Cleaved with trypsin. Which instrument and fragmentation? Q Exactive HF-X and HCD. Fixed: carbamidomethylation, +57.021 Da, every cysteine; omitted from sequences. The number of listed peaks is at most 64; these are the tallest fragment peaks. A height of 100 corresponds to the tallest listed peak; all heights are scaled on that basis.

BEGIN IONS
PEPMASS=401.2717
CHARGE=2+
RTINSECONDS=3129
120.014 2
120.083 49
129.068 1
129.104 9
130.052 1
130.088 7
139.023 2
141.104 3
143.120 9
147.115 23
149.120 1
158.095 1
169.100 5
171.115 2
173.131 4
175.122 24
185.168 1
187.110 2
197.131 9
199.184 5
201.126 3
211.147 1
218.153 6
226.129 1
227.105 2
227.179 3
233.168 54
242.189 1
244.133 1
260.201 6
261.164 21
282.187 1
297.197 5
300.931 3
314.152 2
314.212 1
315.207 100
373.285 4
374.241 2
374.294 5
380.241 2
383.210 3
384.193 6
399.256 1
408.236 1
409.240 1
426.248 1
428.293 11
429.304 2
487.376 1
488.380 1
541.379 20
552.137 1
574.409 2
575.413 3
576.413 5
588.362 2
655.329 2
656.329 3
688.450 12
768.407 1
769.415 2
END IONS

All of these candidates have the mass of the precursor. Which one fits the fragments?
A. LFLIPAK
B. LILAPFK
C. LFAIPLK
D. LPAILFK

Chosen: A (LFLIPAK).

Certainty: very strong, 98%
Marked peaks:
  120.083 immonium F
  129.104 y1-H2O
  130.088 y1-NH3
  141.104 int. PA-CO
  147.115 y1
  169.100 int. PA
  199.184 int. LI-CO
  201.126 y2-NH3
  211.147 int. IP
  218.153 y2
  227.179 int. LI
  233.168 a2
  261.164 b2
  282.187 int. IPA
  297.197 y3-H2O
  315.207 y3
  428.293 y4
  541.379 y5
  688.450 y6